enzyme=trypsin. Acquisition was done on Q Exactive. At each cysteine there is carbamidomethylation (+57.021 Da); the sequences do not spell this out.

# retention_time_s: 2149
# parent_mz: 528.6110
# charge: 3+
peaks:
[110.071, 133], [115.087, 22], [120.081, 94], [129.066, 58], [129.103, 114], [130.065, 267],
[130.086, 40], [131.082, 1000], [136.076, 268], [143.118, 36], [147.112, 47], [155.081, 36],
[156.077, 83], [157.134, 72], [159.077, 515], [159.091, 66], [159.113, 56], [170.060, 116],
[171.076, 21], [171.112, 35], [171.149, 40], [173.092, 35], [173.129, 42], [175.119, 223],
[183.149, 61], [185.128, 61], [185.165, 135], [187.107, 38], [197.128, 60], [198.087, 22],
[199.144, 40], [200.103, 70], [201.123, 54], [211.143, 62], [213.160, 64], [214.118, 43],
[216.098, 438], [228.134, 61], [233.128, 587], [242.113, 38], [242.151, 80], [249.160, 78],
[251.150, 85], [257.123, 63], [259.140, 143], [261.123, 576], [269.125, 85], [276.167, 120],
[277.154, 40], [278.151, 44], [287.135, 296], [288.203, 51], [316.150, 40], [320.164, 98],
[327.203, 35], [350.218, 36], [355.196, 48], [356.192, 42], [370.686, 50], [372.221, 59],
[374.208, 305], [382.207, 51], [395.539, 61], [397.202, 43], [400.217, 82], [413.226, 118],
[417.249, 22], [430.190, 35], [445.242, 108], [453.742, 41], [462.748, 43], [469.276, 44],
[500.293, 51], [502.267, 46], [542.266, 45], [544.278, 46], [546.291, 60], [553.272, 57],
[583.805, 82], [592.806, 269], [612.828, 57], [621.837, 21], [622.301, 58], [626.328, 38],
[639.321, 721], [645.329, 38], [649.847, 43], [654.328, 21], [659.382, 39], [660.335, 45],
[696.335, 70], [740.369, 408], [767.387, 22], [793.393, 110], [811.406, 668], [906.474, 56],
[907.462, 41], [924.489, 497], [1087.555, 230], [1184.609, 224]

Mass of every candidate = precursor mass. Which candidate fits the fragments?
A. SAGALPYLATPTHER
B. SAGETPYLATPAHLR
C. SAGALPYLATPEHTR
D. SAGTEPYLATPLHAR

Final answer: C, SAGALPYLATPEHTR.

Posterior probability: 99%
Ions assigned: H immonium 110.071, AG internal 129.066, a2 131.082, Y immonium 136.076, AT-H2O internal 155.081, AL-CO internal 157.134, b2 159.077, AT internal 173.092, y1 175.119, LP-CO internal 183.149, AL internal 185.128, b3-H2O 198.087, AGA internal 200.103, LP internal 211.143, b3 216.098, PY-CO internal 233.128, GAL internal 242.151, YL-CO internal 249.160, y2-NH3 259.140, PY internal 261.123, b4-H2O 269.125, y2 276.167, YL internal 277.154, b4 287.135, y5++ 320.164, y6++ 370.686, LPY internal 374.208, b5-H2O 382.207, y7-H2O++ 397.202, b5 400.217, y3 413.226, ALPY internal 445.242, y8-H2O++ 453.742, y8++ 462.748, y4 542.266, y9++ 544.278, PYLAT internal 546.291, y10-H2O++ 583.805, y10++ 592.806, y5-NH3 622.301, y5 639.321, b7 660.335, y6 740.369, y7-H2O 793.393, y7 811.406, y8-H2O 906.474, y8-NH3 907.462, y8 924.489, y9 1087.555, y10 1184.609